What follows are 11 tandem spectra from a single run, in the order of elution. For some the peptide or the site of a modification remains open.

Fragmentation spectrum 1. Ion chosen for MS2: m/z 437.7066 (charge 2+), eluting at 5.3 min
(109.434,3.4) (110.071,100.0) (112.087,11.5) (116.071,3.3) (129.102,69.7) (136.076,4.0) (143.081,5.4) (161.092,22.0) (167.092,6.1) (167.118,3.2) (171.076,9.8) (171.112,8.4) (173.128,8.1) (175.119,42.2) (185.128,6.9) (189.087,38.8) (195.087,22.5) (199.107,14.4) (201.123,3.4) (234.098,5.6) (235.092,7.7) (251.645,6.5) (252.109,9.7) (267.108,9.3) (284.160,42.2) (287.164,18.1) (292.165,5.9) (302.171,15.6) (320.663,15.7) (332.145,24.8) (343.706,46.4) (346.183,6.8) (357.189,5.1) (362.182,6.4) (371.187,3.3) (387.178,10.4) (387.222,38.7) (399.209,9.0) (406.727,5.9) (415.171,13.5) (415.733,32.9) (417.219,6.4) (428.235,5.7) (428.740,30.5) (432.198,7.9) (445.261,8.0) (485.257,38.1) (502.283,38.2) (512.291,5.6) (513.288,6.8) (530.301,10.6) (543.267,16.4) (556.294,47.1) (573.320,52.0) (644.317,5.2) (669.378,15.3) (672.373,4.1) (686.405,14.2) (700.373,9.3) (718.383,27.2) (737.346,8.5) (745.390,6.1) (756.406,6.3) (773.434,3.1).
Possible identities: {"HGGYKPTD": 0.99}
Protein's organism: Homo sapiens
What each peak is: 110.071 [imm H], 136.076 [imm Y], 167.092 [a2], 195.087 [b2], 234.098 [b3-H2O], 235.092 [y2], 252.109 [b3], 320.663 [b6^2], 332.145 [y3], 362.182 [b7-H2O^2], 371.187 [b7^2], 387.178 [a4], 415.171 [b4], 543.267 [b5], 737.346 [y7]

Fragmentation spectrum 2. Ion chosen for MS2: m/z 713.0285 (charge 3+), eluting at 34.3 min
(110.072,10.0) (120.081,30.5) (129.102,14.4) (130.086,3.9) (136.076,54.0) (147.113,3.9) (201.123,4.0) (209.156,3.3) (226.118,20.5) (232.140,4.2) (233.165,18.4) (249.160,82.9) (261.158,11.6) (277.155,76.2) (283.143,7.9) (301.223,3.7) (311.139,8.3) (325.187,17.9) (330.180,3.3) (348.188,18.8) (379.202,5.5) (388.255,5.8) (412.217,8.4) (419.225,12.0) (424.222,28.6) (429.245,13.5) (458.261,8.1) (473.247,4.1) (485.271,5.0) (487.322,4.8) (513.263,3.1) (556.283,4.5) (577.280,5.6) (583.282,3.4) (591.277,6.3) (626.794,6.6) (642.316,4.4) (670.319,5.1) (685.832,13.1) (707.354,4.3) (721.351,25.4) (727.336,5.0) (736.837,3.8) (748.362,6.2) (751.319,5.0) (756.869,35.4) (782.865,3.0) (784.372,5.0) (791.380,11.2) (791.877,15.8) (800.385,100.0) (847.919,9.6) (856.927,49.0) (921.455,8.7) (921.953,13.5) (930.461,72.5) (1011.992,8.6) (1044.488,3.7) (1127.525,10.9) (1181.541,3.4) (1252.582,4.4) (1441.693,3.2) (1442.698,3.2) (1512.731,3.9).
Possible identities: {"LYFLSAASRPLC[Carbamidomethyl]SGGHASNK isolated at M+1": 0.99}
Protein's organism: Homo sapiens
What each peak is: 110.072 [imm H], 120.081 [imm F], 129.102 [y1-H2O], 130.086 [y1-NH3], 136.076 [imm Y], 147.113 [y1], 201.123 [int. LS], 249.160 [a2], 261.158 [y2], 277.155 [b2], 283.143 [int. YF-CO], 311.139 [int. YF], 330.180 [y3-H2O], 348.188 [y3], 419.225 [y4], 424.222 [b3], 556.283 [y5], 642.316 [y12^2], 670.319 [y7], 685.832 [y13^2], 721.351 [y14^2], 748.362 [y15-NH3^2], 756.869 [y15^2], 791.380 [y16-H2O^2], 791.877 [y16-NH3^2], 800.385 [y16^2], 847.919 [y17-H2O^2], 856.927 [y17^2], 921.455 [y18-H2O^2], 921.953 [y18-NH3^2], 930.461 [y18^2], 1011.992 [y19^2], 1127.525 [y11], 1441.693 [y14], 1442.698 [y14 M+1], 1512.731 [y15]

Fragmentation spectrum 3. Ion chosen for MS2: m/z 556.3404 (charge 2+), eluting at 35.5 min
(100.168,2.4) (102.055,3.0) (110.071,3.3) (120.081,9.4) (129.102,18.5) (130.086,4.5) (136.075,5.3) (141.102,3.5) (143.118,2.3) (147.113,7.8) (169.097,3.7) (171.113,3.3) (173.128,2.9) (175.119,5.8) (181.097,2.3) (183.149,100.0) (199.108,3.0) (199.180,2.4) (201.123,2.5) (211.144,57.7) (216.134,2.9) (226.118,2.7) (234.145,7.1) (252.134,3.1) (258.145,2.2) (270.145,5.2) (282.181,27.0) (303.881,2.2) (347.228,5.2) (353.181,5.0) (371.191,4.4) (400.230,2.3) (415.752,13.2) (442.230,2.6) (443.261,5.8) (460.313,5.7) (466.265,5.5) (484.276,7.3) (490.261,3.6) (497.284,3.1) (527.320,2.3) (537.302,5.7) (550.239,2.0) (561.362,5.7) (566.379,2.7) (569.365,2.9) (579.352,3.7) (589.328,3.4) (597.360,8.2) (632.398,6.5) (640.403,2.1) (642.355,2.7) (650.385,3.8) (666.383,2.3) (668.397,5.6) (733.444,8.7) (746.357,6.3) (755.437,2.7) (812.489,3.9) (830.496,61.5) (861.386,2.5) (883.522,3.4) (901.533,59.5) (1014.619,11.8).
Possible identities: {"PIAPTATLLSK": 0.99}
Protein's organism: Homo sapiens
What each peak is: 129.102 [y1-H2O], 130.086 [y1-NH3], 141.102 [int. AP-CO], 147.113 [y1], 169.097 [int. AP], 171.113 [int. PT-CO], 173.128 [int. LS-CO], 181.097 [int. PT-H2O], 183.149 [a2], 199.108 [int. PT], 201.123 [int. LS], 211.144 [b2], 216.134 [y2-H2O], 234.145 [y2], 252.134 [int. APT-H2O], 270.145 [int. APT], 282.181 [b3], 347.228 [y3], 371.191 [int. PTAT], 415.752 [y8^2], 460.313 [y4], 484.276 [int. PTATL], 561.362 [y5], 597.360 [int. PTATLL], 632.398 [y6], 733.444 [y7], 812.489 [y8-H2O], 830.496 [y8], 883.522 [y9-H2O], 901.533 [y9], 1014.619 [y10]

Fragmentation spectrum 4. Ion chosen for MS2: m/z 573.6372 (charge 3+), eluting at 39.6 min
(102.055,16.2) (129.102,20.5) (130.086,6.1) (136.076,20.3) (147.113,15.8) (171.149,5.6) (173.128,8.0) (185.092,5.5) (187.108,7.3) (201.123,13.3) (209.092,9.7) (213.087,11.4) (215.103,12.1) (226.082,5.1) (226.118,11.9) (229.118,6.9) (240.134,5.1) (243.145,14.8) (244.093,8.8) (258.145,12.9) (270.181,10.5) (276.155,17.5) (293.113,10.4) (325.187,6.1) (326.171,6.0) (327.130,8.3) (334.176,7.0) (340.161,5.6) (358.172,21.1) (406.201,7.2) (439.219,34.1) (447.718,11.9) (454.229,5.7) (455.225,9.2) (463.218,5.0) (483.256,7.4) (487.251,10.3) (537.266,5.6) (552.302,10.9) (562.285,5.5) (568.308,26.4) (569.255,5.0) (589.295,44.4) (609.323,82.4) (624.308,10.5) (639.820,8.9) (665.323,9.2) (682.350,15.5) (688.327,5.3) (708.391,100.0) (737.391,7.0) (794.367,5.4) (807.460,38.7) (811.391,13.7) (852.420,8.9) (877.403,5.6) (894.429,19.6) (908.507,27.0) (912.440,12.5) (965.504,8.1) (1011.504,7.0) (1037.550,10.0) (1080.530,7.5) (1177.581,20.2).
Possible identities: {"NKDPLNETVVGLYQ[Deamidated]K": 0.99}
What each peak is: 102.055 [imm E], 129.102 [y1-H2O], 130.086 [y1-NH3], 136.076 [imm Y], 147.113 [y1], 173.128 [int. TV-CO], 185.092 [int. DP-CO], 201.123 [int. TV], 213.087 [int. DP], 226.082 [int. NE-H2O], 226.118 [b2-NH3], 243.145 [b2], 244.093 [int. NE], 258.145 [y2-H2O], 270.181 [int. VGL], 276.155 [y2], 293.113 [int. YQ[Deamidated]], 325.187 [int. PLN], 326.171 [int. DPL], 334.176 [int. GLY], 340.161 [b3-H2O], 358.172 [b3], 406.201 [b7^2], 439.219 [y3], 447.718 [b8-H2O^2], 454.229 [int. PLNE], 455.225 [b4], 463.218 [int. GLYQ[Deamidated]], 552.302 [y4], 568.308 [b5], 609.323 [y5], 665.323 [b6-NH3], 682.350 [b6], 708.391 [y6], 794.367 [b7-NH3], 807.460 [y7], 811.391 [b7], 894.429 [b8-H2O], 908.507 [y8], 912.440 [b8], 1011.504 [b9], 1037.550 [y9]

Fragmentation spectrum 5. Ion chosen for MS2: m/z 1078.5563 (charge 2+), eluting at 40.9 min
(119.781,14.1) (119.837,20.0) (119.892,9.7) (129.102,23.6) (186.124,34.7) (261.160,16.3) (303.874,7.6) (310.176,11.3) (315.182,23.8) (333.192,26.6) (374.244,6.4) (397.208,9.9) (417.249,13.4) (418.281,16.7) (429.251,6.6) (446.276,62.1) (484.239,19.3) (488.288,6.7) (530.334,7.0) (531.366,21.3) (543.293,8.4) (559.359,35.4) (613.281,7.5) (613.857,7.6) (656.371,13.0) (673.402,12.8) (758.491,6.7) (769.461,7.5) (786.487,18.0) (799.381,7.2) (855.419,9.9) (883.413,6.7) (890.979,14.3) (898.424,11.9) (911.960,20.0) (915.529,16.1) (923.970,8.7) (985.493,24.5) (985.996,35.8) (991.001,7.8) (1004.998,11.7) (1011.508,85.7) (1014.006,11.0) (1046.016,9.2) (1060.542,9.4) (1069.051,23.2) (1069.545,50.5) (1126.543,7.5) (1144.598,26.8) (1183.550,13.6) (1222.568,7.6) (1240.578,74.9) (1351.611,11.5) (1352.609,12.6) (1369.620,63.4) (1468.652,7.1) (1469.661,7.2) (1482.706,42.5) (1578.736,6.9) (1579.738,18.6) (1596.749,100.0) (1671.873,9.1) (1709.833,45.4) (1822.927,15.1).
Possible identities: {"GKFLINLEGGDIREESSYK isolated at M+1": 0.99}
Protein's organism: Homo sapiens
What each peak is: 129.102 [y1-H2O], 186.124 [b2], 261.160 [int. FL], 310.176 [y2], 315.182 [b3-H2O], 333.192 [b3], 374.244 [int. FLI], 397.208 [y3], 418.281 [a4], 429.251 [b4-NH3], 446.276 [b4], 484.239 [y4], 488.288 [int. FLIN], 531.366 [a5], 559.359 [b5], 613.281 [y5], 656.371 [b6-NH3], 673.402 [b6], 758.491 [a7], 769.461 [b7-NH3], 786.487 [b7], 855.419 [y15^2], 898.424 [y7], 911.960 [y16^2], 915.529 [b8], 985.493 [y17^2], 985.996 [y17^2 M+1], 1004.998 [b18^2], 1011.508 [y8], 1069.051 [precursor-H2O^2], 1069.545 [precursor-NH3^2], 1126.543 [y9], 1144.598 [b11], 1183.550 [y10], 1222.568 [y11-H2O], 1240.578 [y11], 1351.611 [y12-H2O], 1352.609 [y12-H2O M+1], 1369.620 [y12], 1482.706 [y13], 1578.736 [y14-H2O], 1579.738 [y14-H2O M+1], 1596.749 [y14], 1671.873 [b15], 1709.833 [y15], 1822.927 [y16]

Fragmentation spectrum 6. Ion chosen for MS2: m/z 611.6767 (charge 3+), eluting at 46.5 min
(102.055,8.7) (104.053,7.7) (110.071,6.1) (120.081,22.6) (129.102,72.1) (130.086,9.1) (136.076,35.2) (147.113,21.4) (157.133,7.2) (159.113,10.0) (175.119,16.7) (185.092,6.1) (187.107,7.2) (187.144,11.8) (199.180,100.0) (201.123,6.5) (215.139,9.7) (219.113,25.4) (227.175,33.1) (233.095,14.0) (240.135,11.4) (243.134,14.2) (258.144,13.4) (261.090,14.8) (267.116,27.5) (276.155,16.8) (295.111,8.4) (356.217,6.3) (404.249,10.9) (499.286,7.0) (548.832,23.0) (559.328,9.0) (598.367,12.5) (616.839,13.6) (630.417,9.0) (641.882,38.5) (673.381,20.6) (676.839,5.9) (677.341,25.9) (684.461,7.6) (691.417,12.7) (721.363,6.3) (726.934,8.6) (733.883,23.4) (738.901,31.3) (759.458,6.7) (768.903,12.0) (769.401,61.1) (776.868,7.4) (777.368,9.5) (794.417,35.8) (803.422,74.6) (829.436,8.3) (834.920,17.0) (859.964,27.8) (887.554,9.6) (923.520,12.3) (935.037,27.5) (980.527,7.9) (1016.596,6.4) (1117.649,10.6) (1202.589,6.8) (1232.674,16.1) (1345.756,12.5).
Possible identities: {"LLEMLDTEKELLKEK isolated at M+1": 0.99}
Protein's organism: Homo sapiens
What each peak is: 102.055 [imm E], 104.053 [imm M], 129.102 [y1-H2O], 130.086 [y1-NH3], 147.113 [y1], 199.180 [a2], 215.139 [int. LE-CO], 227.175 [b2], 233.095 [int. EM-CO], 243.134 [int. LE], 258.144 [y2-H2O], 261.090 [int. EM], 276.155 [y2], 356.217 [b3], 404.249 [y3], 559.328 [y9^2], 616.839 [y10^2], 630.417 [y5], 673.381 [y11^2], 738.901 [y12^2], 759.458 [y6], 794.417 [y13-H2O^2], 803.422 [y13^2], 859.964 [y14^2], 887.554 [y7], 1016.596 [y8], 1117.649 [y9], 1202.589 [b10], 1232.674 [y10], 1345.756 [y11]

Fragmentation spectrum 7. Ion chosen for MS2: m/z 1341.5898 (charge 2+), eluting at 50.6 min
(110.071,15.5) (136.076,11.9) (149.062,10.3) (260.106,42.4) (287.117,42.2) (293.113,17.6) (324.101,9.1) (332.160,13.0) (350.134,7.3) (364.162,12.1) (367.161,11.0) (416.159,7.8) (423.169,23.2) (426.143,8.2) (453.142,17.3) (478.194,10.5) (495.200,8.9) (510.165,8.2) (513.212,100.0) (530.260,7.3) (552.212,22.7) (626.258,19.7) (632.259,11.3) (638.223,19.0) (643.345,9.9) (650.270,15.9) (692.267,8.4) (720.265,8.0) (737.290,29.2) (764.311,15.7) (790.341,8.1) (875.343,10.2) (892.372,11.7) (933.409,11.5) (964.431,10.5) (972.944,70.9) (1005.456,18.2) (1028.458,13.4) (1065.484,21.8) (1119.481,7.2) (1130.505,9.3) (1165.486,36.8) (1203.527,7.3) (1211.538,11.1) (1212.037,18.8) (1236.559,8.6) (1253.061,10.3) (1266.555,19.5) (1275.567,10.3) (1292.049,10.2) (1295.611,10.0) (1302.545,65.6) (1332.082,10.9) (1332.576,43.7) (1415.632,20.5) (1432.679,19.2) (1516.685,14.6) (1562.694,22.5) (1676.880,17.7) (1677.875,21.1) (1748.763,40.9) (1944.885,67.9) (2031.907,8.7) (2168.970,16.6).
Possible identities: {"VC[Carbamidomethyl]YEGQPVGEFIHC[Carbamidomethyl]LQNHPEHM isolated at M+1": 0.99}
Protein's organism: Homo sapiens
What each peak is: 110.071 [imm H], 136.076 [imm Y], 260.106 [b2], 287.117 [y2], 293.113 [int. YE], 324.101 [int. C[Carbamidomethyl]Y], 350.134 [int. YEG], 364.162 [int. HPE], 416.159 [y3], 423.169 [b3], 453.142 [int. C[Carbamidomethyl]YE], 478.194 [int. YEGQ], 495.200 [y4-H2O], 510.165 [int. C[Carbamidomethyl]YEG], 513.212 [y4], 530.260 [int. PVGEF], 552.212 [b4], 632.259 [y5-H2O], 643.345 [int. PVGEFI], 650.270 [y5], 720.265 [b6-NH3], 737.290 [b6], 764.311 [y6], 875.343 [y7-NH3], 892.372 [y7], 933.409 [b8], 964.431 [y16-NH3^2], 972.944 [y16^2], 1005.456 [y8], 1028.458 [y17-NH3^2], 1065.484 [y18^2], 1119.481 [b10], 1165.486 [y9], 1211.538 [y20^2], 1212.037 [y20^2 M+1], 1266.555 [b11], 1302.545 [y10], 1332.082 [precursor-H2O^2], 1332.576 [precursor-NH3^2], 1415.632 [y11], 1516.685 [b13], 1562.694 [y12], 1748.763 [y14], 1944.885 [y16], 2031.907 [b17], 2168.970 [b18]

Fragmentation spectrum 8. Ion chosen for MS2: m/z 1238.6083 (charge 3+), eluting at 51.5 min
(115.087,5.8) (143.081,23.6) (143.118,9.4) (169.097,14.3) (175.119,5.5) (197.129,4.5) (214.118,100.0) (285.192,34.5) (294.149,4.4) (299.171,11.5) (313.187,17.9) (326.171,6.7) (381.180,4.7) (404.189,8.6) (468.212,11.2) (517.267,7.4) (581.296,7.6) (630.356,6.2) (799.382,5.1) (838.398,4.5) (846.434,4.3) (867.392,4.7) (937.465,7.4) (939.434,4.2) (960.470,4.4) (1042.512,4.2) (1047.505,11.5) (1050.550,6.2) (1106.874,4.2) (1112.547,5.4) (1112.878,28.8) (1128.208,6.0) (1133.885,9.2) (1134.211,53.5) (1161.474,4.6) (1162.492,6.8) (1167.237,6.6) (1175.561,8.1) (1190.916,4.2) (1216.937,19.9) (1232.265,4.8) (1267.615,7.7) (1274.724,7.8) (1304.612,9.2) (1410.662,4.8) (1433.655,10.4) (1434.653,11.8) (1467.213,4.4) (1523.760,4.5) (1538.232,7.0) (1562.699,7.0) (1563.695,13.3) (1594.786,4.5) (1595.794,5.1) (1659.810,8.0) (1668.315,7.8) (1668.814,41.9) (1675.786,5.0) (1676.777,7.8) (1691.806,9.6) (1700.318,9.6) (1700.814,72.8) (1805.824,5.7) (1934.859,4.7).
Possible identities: {"AAAVPVEFQEHHLSEVQNMASEEKLEQVLSSM[Oxidation]K isolated at M+2": 0.60, "AAAVPVEFQEHHLSEVQN[Deamidated]MASEEKLEQVLSSM[Oxidation]K isolated at M+1": 0.20, "AAAVPVEFQEHHLSEVQ[Deamidated]NMASEEKLEQVLSSM[Oxidation]K isolated at M+1": 0.10}
The 1 Da shift has two readings: isotope or deamidation.
Protein's organism: Homo sapiens
What each peak is for the leading candidate: 115.087 [a2], 143.081 [b2], 214.118 [b3], 285.192 [a4], 294.149 [y2], 313.187 [b4], 326.171 [int. PVE], 381.180 [y3], 468.212 [y4], 517.267 [y9-NH3^2], 581.296 [y5], 937.465 [y8], 1042.512 [b10], 1050.550 [y9], 1232.265 [precursor-NH3^3], 1523.760 [y13], 1594.786 [y14], 1595.794 [y14 M+1], 1668.315 [y29-CH4SO^2], 1668.814 [y29-CH4SO^2 M+1], 1691.806 [y29-NH3^2], 1700.318 [y29^2], 1700.814 [b31-H2O^2]

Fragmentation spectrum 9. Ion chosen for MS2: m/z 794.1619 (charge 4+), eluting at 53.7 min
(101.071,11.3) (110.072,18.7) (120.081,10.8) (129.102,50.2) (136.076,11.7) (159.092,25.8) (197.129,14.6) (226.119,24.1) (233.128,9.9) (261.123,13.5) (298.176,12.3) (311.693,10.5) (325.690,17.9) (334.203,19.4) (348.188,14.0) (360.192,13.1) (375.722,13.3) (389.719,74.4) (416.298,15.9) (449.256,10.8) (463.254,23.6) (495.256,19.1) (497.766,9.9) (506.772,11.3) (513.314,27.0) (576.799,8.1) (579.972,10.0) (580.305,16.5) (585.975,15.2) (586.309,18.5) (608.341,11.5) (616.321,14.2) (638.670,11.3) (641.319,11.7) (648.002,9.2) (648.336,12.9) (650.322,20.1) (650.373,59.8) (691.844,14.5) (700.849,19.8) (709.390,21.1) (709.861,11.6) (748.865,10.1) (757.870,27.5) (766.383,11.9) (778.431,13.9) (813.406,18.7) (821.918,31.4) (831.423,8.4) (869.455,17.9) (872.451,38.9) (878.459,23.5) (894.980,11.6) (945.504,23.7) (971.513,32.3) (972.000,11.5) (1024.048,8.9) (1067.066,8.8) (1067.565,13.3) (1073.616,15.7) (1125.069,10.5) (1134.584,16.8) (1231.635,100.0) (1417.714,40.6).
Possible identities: {"SRGVLHQFSGTETNKIWPYVYTLFSNK isolated at M+1": 0.99}
Protein's organism: Homo sapiens
What each peak is: 101.071 [imm Q], 110.072 [imm H], 120.081 [imm F], 129.102 [y1-H2O], 136.076 [imm Y], 159.092 [imm W], 233.128 [int. PY-CO], 261.123 [int. PY], 325.690 [b6^2], 348.188 [y3], 360.192 [int. PYV], 389.719 [b7^2], 463.254 [b8^2], 495.256 [y4], 497.766 [b9-H2O^2], 506.772 [b9^2], 513.314 [b5], 576.799 [b11-H2O^2], 585.975 [b16^3], 586.309 [b16^3 M+1], 608.341 [y5], 616.321 [y10^2], 641.319 [b12-H2O^2], 648.002 [b17^3], 648.336 [b17^3 M+1], 650.322 [b12^2], 650.373 [b6], 691.844 [b13-H2O^2], 700.849 [b13^2], 709.390 [y6], 748.865 [b14-H2O^2], 757.870 [b14^2], 778.431 [b7], 813.406 [b15-NH3^2], 821.918 [b15^2], 869.455 [b16-H2O^2], 872.451 [y7], 878.459 [b16^2], 971.513 [y8], 1134.584 [y9], 1231.635 [y10], 1417.714 [y11]

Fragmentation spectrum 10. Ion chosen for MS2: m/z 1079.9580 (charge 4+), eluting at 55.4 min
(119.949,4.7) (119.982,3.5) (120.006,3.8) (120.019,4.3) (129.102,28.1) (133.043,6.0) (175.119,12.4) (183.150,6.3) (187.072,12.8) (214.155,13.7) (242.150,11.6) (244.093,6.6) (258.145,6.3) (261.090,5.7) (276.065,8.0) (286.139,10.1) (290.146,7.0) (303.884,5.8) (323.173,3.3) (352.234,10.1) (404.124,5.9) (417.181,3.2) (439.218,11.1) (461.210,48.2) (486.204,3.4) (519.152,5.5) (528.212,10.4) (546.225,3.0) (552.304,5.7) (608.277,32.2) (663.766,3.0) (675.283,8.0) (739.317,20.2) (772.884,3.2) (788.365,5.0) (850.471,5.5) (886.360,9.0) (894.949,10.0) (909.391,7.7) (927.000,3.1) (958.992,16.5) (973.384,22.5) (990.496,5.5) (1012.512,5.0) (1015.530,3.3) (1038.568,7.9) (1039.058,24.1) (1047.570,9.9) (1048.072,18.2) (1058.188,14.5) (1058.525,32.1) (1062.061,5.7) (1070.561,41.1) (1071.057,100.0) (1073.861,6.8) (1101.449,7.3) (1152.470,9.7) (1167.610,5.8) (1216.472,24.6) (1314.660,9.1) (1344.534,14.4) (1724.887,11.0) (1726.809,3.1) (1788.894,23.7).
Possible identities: {"EGVMEFLLANHPLDC[Carbamidomethyl]PIC[Carbamidomethyl]DQGGEC[Carbamidomethyl]DLQDQSM[Oxidation]MFGNDR isolated at M+2": 0.85, "something else": 0.15}
Protein's organism: Homo sapiens
What each peak is: 133.043 [imm C(cam)], 175.119 [y1], 187.072 [b2], 244.093 [int. GGE], 258.145 [a3], 286.139 [b3], 290.146 [y2], 404.124 [int. C[Carbamidomethyl]DQ], 417.181 [b4], 461.210 [y4], 486.204 [int. PLDC[Carbamidomethyl]], 528.212 [b5-H2O], 546.225 [b5], 608.277 [y5], 663.766 [y11-H2O^2], 675.283 [b6-H2O], 739.317 [y6], 788.365 [b7-H2O], 886.360 [y7], 909.391 [y8-CH4SO], 973.384 [y8], 990.496 [b9], 1101.449 [y9], 1152.470 [y10-CH4SO], 1216.472 [y10], 1344.534 [y11], 1726.809 [b15]

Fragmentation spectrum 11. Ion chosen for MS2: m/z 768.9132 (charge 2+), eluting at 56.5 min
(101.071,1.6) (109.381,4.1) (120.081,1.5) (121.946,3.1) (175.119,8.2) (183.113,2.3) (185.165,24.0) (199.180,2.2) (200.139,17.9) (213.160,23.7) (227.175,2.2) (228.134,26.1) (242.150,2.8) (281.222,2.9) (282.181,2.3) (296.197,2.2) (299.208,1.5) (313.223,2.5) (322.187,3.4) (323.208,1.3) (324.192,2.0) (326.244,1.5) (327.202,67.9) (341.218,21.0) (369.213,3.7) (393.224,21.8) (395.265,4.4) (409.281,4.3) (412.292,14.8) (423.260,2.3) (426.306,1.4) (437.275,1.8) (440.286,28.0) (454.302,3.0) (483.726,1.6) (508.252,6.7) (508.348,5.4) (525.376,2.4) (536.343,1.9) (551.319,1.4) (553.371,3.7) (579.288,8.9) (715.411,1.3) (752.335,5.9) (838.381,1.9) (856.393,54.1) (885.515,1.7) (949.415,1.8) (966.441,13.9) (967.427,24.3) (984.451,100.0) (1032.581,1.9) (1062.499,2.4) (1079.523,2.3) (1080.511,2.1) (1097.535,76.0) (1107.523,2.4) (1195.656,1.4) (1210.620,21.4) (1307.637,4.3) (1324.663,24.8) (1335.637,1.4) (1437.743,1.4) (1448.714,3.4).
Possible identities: {"VLNLIQSW[Trp->Kynurenin]ADAFR": 0.90}
Protein's organism: Homo sapiens
What each peak is: 101.071 [imm Q], 120.081 [imm F], 175.119 [y1], 185.165 [a2], 199.180 [int. LI-CO], 200.139 [int. LN-CO], 213.160 [b2], 227.175 [int. LI], 228.134 [int. LN], 242.150 [int. IQ], 299.208 [a3], 322.187 [y2], 327.202 [b3], 341.218 [int. LNL], 393.224 [y3], 412.292 [a4], 423.260 [b4-NH3], 440.286 [b4], 454.302 [int. LNLI], 483.726 [y8-H2O^2], 508.252 [y4], 525.376 [a5], 536.343 [b5-NH3], 553.371 [b5], 579.288 [y5], 752.335 [y6-NH3], 838.381 [y7-H2O], 856.393 [y7], 966.441 [y8-H2O], 967.427 [y8-NH3], 984.451 [y8], 1079.523 [y9-H2O], 1080.511 [y9-NH3], 1097.535 [y9], 1210.620 [y10], 1307.637 [y11-NH3], 1324.663 [y11], 1437.743 [y12]

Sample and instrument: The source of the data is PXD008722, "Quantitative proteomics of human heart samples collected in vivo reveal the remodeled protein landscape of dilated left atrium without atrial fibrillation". The sample was taken from Homo sapiens. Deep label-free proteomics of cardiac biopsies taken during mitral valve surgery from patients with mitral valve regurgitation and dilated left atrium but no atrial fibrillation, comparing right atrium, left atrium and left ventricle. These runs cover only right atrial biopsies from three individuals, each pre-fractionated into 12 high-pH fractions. Peptides were generated by digestion with trypsin. Fragmentation was carried out by HCD, with Q Exactive as the instrument.